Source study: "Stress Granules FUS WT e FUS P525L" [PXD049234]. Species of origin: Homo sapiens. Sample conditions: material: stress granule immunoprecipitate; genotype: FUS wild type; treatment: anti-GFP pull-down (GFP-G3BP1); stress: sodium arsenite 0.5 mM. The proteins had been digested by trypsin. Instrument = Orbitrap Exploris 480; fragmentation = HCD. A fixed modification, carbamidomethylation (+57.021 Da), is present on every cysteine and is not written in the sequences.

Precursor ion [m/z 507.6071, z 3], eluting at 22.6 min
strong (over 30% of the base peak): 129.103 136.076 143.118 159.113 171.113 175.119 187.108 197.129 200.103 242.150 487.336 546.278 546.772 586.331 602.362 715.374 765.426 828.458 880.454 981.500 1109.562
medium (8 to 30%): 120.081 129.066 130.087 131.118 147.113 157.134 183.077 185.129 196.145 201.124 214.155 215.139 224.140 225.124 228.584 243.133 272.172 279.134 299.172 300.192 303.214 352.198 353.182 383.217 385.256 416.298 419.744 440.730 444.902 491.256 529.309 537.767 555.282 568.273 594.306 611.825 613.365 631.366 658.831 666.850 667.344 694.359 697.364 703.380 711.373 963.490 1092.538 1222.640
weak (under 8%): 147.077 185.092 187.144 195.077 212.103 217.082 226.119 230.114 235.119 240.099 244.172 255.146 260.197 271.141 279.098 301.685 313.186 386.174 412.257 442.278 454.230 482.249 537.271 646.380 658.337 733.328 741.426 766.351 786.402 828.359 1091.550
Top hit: VAQLQTDYDALKR
P(correct): 0.99
Other contenders: none found
Modified residues: none
Calculated mass: 1519.7995 Da
Mass error: +0.0 ppm
Backbone bonds with an ion: 12 of 12
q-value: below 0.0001
Protein's organism: Homo sapiens
Neutral mass: 1519.799 Da
Order not shown by the fragments: none
Peak assignments: {"175.119": "y1 +R", "303.214": "y2 +K", "416.298": "y3 +L", "487.336": "y4 +A", "244.172": "y4^2+", "602.362": "y5 +D", "301.685": "y5^2+", "765.426": "y6 +Y", "383.217": "y6^2+", "880.454": "y7 +D", "440.730": "y7^2+", "981.500": "y8 +T", "491.256": "y8^2+", "1109.562": "y9 +Q", "555.282": "y9^2+", "1222.640": "y10 +L", "611.825": "y10^2+", "711.373": "y12^2+ +AQ", "171.113": "b2 +VA", "299.172": "b3 +Q", "412.257": "b4 +L", "963.490": "y8-H2O", "482.249": "y8-H2O^2+", "1091.550": "y9-H2O", "1092.538": "y9-NH3", "546.278": "y9-H2O^2+", "546.772": "y9-NH3^2+", "666.850": "y11-H2O^2+", "667.344": "y11-NH3^2+", "143.118": "a2", "157.134": "internal AL-CO", "185.129": "internal AL", "200.103": "internal AQ", "212.103": "internal QT-H2O", "214.155": "internal QL-CO", "217.082": "internal TD", "230.114": "internal QT", "242.150": "internal QL", "279.098": "internal DY", "313.186": "internal AQL", "136.076": "imm Y"}